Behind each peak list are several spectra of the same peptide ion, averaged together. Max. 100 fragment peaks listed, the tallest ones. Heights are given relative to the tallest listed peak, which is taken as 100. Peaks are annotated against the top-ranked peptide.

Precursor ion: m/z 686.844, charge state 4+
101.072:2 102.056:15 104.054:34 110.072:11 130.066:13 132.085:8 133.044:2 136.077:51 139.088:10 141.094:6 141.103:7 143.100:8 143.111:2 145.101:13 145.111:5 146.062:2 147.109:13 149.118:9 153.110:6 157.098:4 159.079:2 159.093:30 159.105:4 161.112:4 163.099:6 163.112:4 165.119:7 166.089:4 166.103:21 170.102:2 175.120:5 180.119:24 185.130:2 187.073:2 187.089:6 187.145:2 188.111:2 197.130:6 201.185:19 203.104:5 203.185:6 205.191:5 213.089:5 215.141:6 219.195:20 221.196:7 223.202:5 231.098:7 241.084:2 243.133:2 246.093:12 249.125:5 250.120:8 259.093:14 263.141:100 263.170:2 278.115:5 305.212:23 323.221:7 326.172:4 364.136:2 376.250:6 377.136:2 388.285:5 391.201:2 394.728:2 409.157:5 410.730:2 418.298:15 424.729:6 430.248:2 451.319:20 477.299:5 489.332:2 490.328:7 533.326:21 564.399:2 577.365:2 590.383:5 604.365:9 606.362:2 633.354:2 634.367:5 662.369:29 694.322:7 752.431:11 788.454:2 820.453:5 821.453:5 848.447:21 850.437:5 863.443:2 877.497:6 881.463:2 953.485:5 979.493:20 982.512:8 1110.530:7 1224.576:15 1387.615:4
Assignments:
y2 263.14
Y immonium 136.08
M immonium 104.05
W immonium 159.09
b3 662.37
cleaved tag 305.21
b4 848.45
b2 533.33
b5 979.49
b1 418.30
b7 1224.58
E immonium 102.06
MN internal 246.09
FDGK[+304.2054] internal 752.43
NY-28 internal 250.12
TE internal 231.10
b6 1110.53
GK[+304.2054] internal 490.33
LT-18 internal 197.13
LT internal 215.14
NY internal 278.12
TE-28 internal 203.10
TE-18 internal 213.09
a3 634.37
a4 isotope 821.45
a4 820.45
MNY internal 409.16
y1 166.09
MMN internal 377.14
NYL internal 391.20
LT-28 internal 187.15
Best hit: [+304.2054]-IDEWMMNYLTEFDGK[+304.2054]PF (firm, 99%)
Modified residues: an iTRAQ 8-plex tag on the N-terminus and an iTRAQ 8-plex tag on K15
Bonds covered: 9 of 16
Organism: Escherichia coli
Order not shown by the fragments: Y8-K15

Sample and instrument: The sample derives from Escherichia coli. These are HCD spectra.